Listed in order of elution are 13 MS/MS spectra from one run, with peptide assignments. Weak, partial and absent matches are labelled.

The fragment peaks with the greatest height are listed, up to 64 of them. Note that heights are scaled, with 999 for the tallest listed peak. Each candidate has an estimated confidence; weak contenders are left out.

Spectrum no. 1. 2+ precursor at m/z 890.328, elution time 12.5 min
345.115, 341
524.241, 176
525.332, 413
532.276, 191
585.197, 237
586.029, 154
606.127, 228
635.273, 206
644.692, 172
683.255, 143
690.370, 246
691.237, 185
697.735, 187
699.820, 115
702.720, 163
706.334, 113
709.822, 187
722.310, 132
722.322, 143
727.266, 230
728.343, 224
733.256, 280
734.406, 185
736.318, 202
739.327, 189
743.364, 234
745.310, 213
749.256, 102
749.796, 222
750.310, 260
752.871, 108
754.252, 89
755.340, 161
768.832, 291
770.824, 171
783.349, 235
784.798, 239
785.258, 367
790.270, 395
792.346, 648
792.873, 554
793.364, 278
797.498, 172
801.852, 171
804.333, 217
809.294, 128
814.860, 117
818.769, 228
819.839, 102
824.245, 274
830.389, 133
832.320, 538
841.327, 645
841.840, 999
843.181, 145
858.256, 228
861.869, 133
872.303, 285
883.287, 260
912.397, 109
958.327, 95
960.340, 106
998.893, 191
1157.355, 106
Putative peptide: LSGEHS[Phospho]ESS[Phospho]T[Phospho]PRPR
Match confidence: 40%
Not ruled out: LSGEHS[Phospho]ES[Phospho]ST[Phospho]PRPR, probability 35%; LSGEHSES[Phospho]S[Phospho]T[Phospho]PRPR, probability 10%; LSGEHS[Phospho]ES[Phospho]S[Phospho]TPRPR, probability 5%
Same sequence; the site is what is uncertain.
Peak annotations under the best match: 841.327 -> p-H3PO4^2+, 790.270 -> y12^2+, 784.798 -> y13-H3PO4^2+, 691.237 -> b6, 524.241 -> b5, 722.310 -> b7-H3PO4, 706.334 -> y5, 1157.355 -> b10-H3PO4

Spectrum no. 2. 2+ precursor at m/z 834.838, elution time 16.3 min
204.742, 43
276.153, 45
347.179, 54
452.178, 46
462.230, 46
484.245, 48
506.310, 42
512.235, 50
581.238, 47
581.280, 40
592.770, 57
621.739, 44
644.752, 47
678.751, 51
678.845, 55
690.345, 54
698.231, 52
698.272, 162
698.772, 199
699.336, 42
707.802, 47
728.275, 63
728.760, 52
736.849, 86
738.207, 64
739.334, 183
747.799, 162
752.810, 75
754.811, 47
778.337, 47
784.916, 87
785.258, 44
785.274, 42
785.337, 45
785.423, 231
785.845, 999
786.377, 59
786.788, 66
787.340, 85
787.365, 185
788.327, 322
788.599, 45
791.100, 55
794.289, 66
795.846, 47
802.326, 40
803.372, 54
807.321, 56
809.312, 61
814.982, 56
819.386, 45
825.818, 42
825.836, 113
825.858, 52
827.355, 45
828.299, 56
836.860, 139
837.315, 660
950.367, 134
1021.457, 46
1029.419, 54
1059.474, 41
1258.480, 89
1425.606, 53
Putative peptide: SSVHTGS[Phospho]DVEQDAEK
Match confidence: 35%
Not ruled out: SSVHT[Phospho]GSDVEQDAEK, probability 5%
Same sequence; the site is what is uncertain.
Peak annotations under the best match: 785.845 -> p-H3PO4^2+, 698.772 -> y12^2+ isotope, 747.799 -> y13^2+, 698.272 -> y12^2+, 950.367 -> b9, 825.836 -> p-H2O^2+, 1258.480 -> y11, 276.153 -> y2, 1059.474 -> y10-H3PO4

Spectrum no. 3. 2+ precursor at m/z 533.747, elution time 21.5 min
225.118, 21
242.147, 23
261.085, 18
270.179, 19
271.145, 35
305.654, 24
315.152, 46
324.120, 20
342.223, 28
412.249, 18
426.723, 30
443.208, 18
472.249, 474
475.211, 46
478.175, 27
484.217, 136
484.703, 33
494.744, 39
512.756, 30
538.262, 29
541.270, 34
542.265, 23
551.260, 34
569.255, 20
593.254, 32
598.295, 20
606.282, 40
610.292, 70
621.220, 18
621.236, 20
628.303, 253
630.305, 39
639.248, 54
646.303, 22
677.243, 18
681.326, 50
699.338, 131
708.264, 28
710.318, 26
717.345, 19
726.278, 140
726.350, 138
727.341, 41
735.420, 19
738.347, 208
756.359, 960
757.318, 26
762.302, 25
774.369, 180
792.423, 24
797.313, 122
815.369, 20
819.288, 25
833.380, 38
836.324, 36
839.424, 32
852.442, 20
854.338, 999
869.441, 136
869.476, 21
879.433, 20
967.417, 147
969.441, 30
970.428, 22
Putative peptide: VLGASS[Phospho]PEAR
Match confidence: 99%
Not ruled out: nothing close
Peak annotations: 854.338 -> y8, 756.359 -> y8-H3PO4, 472.249 -> y4, 628.303 -> y6-H3PO4, 967.417 -> y9, 726.278 -> y6, 869.441 -> y9-H3PO4, 484.217 -> y9^2+, 699.338 -> y7-H3PO4, 797.313 -> y7, 639.248 -> y5, 475.211 -> y9-H2O^2+, 836.324 -> y8-H2O, 541.270 -> y5-H3PO4, 708.264 -> y6-H2O, 242.147 -> int. LGA, 621.236 -> y5-H2O, 270.179 -> b3

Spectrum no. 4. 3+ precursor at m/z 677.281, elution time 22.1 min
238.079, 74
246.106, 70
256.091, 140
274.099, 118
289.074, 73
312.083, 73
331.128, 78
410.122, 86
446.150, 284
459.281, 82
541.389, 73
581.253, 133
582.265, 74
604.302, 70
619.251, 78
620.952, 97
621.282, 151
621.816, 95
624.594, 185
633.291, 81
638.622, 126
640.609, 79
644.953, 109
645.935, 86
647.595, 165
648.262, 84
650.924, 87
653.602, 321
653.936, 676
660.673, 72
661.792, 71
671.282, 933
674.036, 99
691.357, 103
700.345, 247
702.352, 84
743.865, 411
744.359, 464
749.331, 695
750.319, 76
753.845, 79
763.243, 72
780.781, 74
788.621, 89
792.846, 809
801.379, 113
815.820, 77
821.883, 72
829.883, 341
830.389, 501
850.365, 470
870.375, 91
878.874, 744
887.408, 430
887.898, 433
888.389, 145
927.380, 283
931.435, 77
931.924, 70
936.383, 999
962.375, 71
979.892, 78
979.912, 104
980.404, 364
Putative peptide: ASDGDSGTC[Carbamidomethyl]SPLRHS[Phospho]FQK
Match confidence: 45%
Not ruled out: ASDGDSGTC[Carbamidomethyl]S[Phospho]PLRHSFQK, probability 40%
Same sequence; the site is what is uncertain.
Peak annotations under the best match: 936.383 -> y16^2+, 671.282 -> p-H2O^3+, 792.846 -> y13^2+, 878.874 -> y15^2+, 749.331 -> y12^2+, 653.936 -> y17^3+ isotope, 830.389 -> y15-H3PO4^2+ isotope, 850.365 -> y14^2+, 887.408 -> y16-H3PO4^2+, 743.865 -> y13-H3PO4^2+, 829.883 -> y15-H3PO4^2+, 653.602 -> y17^3+, 446.150 -> b5, 927.380 -> y16-H2O^2+, 700.345 -> y12-H3PO4^2+, 624.594 -> y16^3+, 256.091 -> b3-H2O, 274.099 -> b3, 801.379 -> y14-H3PO4^2+, 979.912 -> y17^2+, 870.375 -> y15-NH3^2+, 331.128 -> b4, 661.792 -> y10-NH3^2+, 246.106 -> a3

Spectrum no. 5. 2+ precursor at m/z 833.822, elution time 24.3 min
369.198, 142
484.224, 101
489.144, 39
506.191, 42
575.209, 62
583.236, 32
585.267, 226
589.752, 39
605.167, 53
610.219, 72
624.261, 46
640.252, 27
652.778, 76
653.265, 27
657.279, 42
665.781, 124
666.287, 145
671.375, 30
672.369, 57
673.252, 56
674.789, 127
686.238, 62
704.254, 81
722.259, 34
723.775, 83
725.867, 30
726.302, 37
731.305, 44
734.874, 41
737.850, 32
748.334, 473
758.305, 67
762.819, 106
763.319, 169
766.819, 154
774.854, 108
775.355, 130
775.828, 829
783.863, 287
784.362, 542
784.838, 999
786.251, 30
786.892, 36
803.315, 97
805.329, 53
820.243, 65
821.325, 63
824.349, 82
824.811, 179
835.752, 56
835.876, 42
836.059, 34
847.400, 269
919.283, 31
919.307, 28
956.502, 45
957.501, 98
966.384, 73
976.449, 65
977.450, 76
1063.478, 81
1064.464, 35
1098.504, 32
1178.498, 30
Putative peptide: GYTS[Phospho]DSEVYTDHGR
Match confidence: 98%
Not ruled out: nothing close
Peak annotations: 784.838 -> p-H3PO4^2+, 748.334 -> y6, 847.400 -> y7, 585.267 -> y5, 824.811 -> p-H2O^2+, 369.198 -> y3, 674.789 -> y12-H3PO4^2+, 484.224 -> y4, 723.775 -> y12^2+, 1063.478 -> y9, 977.450 -> y8 isotope, 976.449 -> y8, 820.243 -> b7, 821.325 -> b8-H3PO4, 673.252 -> y11^2+, 624.261 -> y11-H3PO4^2+, 731.305 -> y6-NH3, 506.191 -> b5-H3PO4, 489.144 -> b4, 589.752 -> y10^2+, 722.259 -> b7-H3PO4, 1178.498 -> y10, 919.307 -> b8

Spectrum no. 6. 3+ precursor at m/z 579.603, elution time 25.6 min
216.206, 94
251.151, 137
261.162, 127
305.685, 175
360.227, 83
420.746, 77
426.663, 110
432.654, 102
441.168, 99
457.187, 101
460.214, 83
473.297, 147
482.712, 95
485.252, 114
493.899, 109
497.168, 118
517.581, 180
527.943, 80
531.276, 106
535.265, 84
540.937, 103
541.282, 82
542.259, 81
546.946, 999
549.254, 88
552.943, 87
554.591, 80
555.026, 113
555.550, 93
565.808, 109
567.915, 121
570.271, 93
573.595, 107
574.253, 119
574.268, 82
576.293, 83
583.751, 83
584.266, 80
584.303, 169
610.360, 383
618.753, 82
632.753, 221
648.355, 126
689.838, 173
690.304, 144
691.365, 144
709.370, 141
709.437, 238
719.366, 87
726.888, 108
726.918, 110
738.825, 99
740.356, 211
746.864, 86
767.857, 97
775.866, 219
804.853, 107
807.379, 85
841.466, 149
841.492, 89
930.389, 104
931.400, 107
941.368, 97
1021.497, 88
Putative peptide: GEASKS[Phospho]QEMVHLVNK
Match confidence: 55%
Not ruled out: GEAS[Phospho]KSQEMVHLVNK, probability 40%
Same sequence; the site is what is uncertain.
Peak annotations under the best match: 546.946 -> p-H3PO4^3+, 610.360 -> y5, 709.437 -> y6, 632.753 -> b11^2+, 775.866 -> y13^2+, 740.356 -> y12^2+, 517.581 -> y13^3+, 305.685 -> y5^2+, 689.838 -> b13-H3PO4^2+, 691.365 -> y12-H3PO4^2+, 251.151 -> int. HL, 726.888 -> y13-H3PO4^2+, 573.595 -> p-H2O^3+, 931.400 -> b9-H3PO4 isotope, 930.389 -> b9-H3PO4, 738.825 -> b13^2+, 746.864 -> b14-H3PO4^2+, 360.227 -> y3, 542.259 -> b6-H3PO4, 420.746 -> y7^2+

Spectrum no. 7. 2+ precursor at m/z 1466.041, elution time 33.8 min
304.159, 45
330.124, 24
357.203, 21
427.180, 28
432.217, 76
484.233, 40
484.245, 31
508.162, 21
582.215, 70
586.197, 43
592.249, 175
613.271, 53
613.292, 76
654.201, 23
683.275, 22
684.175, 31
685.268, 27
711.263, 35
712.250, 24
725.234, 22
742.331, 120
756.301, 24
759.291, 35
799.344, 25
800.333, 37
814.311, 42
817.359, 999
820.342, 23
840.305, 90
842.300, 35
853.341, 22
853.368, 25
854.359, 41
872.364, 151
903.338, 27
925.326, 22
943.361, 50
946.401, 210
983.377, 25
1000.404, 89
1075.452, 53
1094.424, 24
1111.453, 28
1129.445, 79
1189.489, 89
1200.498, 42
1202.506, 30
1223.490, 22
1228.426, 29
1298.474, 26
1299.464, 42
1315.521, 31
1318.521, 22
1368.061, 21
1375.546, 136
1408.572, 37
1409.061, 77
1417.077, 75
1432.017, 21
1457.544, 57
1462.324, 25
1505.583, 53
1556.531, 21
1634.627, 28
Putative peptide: S[Phospho]VVSEEEEEEAEEGENEEPQC[Carbamidomethyl]QER
Match confidence: 50%
Not ruled out: SVVS[Phospho]EEEEEEAEEGENEEPQC[Carbamidomethyl]QER, probability 45%
Same sequence; the site is what is uncertain.
Peak annotations under the best match: 817.359 -> y6, 946.401 -> y7, 592.249 -> y4, 1375.546 -> y11, 742.331 -> b7-H3PO4, 840.305 -> b7, 1000.404 -> b9-H3PO4, 1189.489 -> y9, 1129.445 -> b10-H3PO4, 432.217 -> y3, 613.292 -> b6-H3PO4, 1417.077 -> p-H3PO4^2+, 582.215 -> b5, 1457.544 -> p-NH3^2+, 1075.452 -> y8, 304.159 -> y2, 1200.498 -> b11-H3PO4, 800.333 -> y6-NH3, 711.263 -> b6, 484.245 -> b5-H3PO4, 1298.474 -> b11, 799.344 -> y6-H2O, 1318.521 -> y10, 1556.531 -> b13

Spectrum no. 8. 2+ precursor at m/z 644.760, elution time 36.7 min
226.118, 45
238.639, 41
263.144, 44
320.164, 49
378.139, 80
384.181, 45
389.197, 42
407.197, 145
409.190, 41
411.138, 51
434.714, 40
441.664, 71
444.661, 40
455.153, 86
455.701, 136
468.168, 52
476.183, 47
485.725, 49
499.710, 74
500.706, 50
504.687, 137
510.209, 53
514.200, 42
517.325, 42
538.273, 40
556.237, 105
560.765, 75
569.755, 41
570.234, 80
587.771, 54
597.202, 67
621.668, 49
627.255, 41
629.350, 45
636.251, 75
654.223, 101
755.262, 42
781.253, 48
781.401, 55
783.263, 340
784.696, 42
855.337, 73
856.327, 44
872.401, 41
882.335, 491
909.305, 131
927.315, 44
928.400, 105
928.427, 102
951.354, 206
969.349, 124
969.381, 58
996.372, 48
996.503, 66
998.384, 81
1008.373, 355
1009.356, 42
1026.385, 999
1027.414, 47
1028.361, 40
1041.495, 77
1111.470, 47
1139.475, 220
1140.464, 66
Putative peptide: SRS[Phospho]GEGEVSGLM
Match confidence: 85%
Not ruled out: S[Phospho]RSGEGEVSGLM, probability 15%
Same sequence; the site is what is uncertain.
Peak annotations under the best match: 1026.385 -> b10, 882.335 -> b8, 1008.373 -> b10-H2O, 783.263 -> b7, 1139.475 -> b11, 951.354 -> b9-H2O, 407.197 -> y4, 504.687 -> b10-H2O^2+, 556.237 -> b6-H3PO4, 928.400 -> b10-H3PO4, 654.223 -> b6, 570.234 -> b11^2+, 1041.495 -> b11-H3PO4, 636.251 -> p-NH3^2+, 441.664 -> b8^2+, 597.202 -> b5, 969.381 -> b9, 468.168 -> b4, 411.138 -> b3, 320.164 -> y3, 1111.470 -> a11, 476.183 -> b9-H2O^2+, 263.144 -> y2, 1009.356 -> b10-NH3

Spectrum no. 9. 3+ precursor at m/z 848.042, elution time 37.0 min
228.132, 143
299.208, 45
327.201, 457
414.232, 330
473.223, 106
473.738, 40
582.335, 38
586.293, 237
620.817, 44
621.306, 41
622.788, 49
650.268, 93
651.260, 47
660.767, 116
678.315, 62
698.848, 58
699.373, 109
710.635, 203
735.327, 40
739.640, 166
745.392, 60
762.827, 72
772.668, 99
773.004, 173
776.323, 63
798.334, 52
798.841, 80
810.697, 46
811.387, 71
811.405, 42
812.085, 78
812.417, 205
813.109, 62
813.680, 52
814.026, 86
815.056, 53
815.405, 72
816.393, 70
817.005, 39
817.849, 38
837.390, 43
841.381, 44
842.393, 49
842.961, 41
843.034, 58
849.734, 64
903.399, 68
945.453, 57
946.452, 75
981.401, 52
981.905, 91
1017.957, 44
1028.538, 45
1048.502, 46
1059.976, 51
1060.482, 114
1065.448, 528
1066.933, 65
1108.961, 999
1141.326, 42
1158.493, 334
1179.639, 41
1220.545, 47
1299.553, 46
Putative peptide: unknown

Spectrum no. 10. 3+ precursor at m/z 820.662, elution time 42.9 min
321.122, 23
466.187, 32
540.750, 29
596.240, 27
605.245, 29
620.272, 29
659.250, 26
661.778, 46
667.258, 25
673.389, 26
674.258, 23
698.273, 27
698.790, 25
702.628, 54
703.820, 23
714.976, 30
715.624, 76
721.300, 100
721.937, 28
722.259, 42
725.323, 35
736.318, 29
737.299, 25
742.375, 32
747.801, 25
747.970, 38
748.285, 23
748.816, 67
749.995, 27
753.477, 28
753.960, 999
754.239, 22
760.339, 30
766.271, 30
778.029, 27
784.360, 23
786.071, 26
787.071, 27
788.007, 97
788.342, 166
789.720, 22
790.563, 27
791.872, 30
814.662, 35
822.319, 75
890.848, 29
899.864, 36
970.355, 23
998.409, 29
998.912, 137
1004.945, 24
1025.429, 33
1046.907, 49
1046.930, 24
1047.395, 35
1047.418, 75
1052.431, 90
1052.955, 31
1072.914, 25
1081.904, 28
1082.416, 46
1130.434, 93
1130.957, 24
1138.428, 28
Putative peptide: SLPS[Phospho]PTSTDGDIHEDFC[Carbamidomethyl]SVC[Carbamidomethyl]R
Match confidence: 60%
Not ruled out: nothing close
Peak annotations: 753.960 -> y19^3+, 788.342 -> p-H3PO4^3+ isotope, 788.007 -> p-H3PO4^3+, 1130.434 -> y19^2+, 661.778 -> y10^2+, 814.662 -> p-H2O^3+, 605.245 -> y9^2+, 998.409 -> y17^2+, 890.848 -> y15-NH3^2+, 1138.428 -> b11, 1081.904 -> y18^2+, 596.240 -> y9-H2O^2+, 747.801 -> y12^2+, 1072.914 -> y18-H2O^2+

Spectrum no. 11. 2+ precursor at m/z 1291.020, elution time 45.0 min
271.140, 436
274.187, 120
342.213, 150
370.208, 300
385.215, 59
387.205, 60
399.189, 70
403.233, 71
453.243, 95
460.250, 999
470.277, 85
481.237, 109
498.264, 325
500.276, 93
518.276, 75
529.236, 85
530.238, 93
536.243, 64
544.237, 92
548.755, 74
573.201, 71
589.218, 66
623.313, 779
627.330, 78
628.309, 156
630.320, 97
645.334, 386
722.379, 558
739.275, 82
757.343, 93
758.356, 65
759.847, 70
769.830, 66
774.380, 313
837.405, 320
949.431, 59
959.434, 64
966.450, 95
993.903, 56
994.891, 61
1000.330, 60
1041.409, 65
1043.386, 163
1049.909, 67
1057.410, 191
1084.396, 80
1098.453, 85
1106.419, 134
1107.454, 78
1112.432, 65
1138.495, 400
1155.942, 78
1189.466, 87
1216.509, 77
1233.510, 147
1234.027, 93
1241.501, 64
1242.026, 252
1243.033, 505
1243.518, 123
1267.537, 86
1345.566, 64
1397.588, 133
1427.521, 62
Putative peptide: GVNVQFES[Phospho]DEEEGDEDVYGEVR
Match confidence: 99%
Not ruled out: nothing close
Peak annotations: 460.250 -> y4, 623.313 -> y5, 722.379 -> y6, 271.140 -> b3, 1138.495 -> y10, 645.334 -> b6, 498.264 -> b5, 837.405 -> y7, 774.380 -> b7, 370.208 -> b4, 1242.026 -> p-H3PO4^2+, 1057.410 -> y18-H3PO4^2+, 628.309 -> b6-NH3, 342.213 -> a4, 1106.419 -> y18^2+, 274.187 -> y2, 481.237 -> b5-NH3, 966.450 -> y8, 757.343 -> b7-NH3, 1267.537 -> y11, 627.330 -> b6-H2O, 1155.942 -> y19^2+, 1216.509 -> b11-H3PO4, 403.233 -> y3, 1345.566 -> b12-H3PO4, 949.431 -> y8-NH3, 385.215 -> y3-H2O

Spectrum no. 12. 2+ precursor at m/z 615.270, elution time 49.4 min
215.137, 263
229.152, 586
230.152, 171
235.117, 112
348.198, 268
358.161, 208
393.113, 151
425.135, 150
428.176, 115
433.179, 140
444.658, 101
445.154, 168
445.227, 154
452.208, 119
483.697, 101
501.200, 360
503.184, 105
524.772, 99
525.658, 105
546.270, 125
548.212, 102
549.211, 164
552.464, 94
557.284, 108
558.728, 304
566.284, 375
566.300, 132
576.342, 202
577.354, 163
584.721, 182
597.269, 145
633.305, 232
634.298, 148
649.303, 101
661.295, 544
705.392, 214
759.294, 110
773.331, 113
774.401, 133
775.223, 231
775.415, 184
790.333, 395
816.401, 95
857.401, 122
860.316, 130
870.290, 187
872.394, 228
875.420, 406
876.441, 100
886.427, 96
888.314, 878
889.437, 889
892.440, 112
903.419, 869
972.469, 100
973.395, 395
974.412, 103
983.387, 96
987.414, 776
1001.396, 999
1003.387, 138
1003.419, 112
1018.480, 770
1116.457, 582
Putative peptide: IEDS[Phospho]EPHIPL
Match confidence: 99%
Not ruled out: nothing close
Peak annotations: 1001.396 -> b8, 889.437 -> y8-H3PO4, 888.314 -> b7, 903.419 -> b8-H3PO4, 987.414 -> y8, 1018.480 -> y9-H3PO4, 229.152 -> y2, 1116.457 -> y9, 790.333 -> b7-H3PO4, 973.395 -> a8, 566.284 -> p-H3PO4^2+, 501.200 -> b8^2+, 558.728 -> y9^2+, 215.137 -> a2, 872.394 -> y7, 705.392 -> y6, 358.161 -> b3, 576.342 -> y5, 870.290 -> b7-H2O, 445.227 -> y8-H3PO4^2+, 774.401 -> y7-H3PO4, 860.316 -> a7, 452.208 -> b8-H3PO4^2+, 235.117 -> int. PH, 444.658 -> b7^2+, 983.387 -> b8-H2O

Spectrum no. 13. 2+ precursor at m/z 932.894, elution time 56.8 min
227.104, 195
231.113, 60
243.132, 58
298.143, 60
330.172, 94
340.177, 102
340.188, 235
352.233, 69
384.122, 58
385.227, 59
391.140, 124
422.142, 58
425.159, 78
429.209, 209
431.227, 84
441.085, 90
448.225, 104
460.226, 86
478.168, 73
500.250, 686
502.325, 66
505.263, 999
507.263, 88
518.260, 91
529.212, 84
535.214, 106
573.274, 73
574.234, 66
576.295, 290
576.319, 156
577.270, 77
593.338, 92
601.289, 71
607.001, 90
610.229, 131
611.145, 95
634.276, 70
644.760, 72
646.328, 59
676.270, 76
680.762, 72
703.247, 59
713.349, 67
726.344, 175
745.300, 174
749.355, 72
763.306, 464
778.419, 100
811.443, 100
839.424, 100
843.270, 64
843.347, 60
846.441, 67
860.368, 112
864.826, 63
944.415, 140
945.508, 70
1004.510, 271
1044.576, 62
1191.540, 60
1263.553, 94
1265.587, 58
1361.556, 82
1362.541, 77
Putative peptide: LDTFC[Carbamidomethyl]GS[Phospho]PPYAAPELF
Match confidence: 80%
Not ruled out: LDT[Phospho]FC[Carbamidomethyl]GSPPYAAPELF, probability 10%
Same sequence; the site is what is uncertain.
Peak annotations under the best match: 505.263 -> y4, 500.250 -> int. PPYAA, 763.306 -> b7-H3PO4, 576.295 -> y5, 1004.510 -> y9, 340.188 -> int. PEL, 860.368 -> b8-H3PO4, 330.172 -> b3, 676.270 -> b6-H2O, 843.270 -> b7-H2O

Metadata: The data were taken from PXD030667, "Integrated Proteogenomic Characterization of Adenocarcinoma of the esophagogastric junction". The biological material was derived from Homo sapiens. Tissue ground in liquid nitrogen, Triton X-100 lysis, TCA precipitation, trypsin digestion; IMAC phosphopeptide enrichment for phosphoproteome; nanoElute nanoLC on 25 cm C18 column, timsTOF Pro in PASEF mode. Proteolysis: trypsin.